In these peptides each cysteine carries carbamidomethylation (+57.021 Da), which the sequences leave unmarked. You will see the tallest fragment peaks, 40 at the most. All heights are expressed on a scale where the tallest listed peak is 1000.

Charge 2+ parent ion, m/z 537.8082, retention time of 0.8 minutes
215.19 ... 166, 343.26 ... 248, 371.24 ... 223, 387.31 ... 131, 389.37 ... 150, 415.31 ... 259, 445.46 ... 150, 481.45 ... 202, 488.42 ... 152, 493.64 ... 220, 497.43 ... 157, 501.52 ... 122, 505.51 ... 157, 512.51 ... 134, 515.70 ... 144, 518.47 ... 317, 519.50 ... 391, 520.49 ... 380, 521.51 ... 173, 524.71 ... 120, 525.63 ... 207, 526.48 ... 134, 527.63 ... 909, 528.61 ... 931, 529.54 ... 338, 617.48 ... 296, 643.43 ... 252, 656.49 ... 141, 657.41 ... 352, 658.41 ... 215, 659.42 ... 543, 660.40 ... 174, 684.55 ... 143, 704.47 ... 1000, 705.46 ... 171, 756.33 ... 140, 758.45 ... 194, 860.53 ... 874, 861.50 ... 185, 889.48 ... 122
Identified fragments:
ion	m/z
y3	389.37
y4	488.42
y5	617.48
y6	704.47
y8	860.53
y9(2+)	481.45
b2	215.19
b4	371.24
a4	343.26
p-18(2+)	528.61
y6+i	705.46
y8+i	861.50
Call: ITGVSEVTIR
Assignment confidence: almost certain
Other candidates: none in contention
Modified residues: none; Elemental formula: C46H83N13O16; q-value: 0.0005; Observed mass: 1073.602 Da; Residues whose order the peaks leave open: G3-V4, T8-R10

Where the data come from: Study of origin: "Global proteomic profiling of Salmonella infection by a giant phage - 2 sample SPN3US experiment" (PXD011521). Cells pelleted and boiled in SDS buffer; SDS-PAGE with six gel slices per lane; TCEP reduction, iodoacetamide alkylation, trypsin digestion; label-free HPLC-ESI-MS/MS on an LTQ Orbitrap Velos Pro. The sample was digested using trypsin. MS used: LTQ Orbitrap Velos. Fragments were measured at unit resolution, so match them within 0.5 m/z.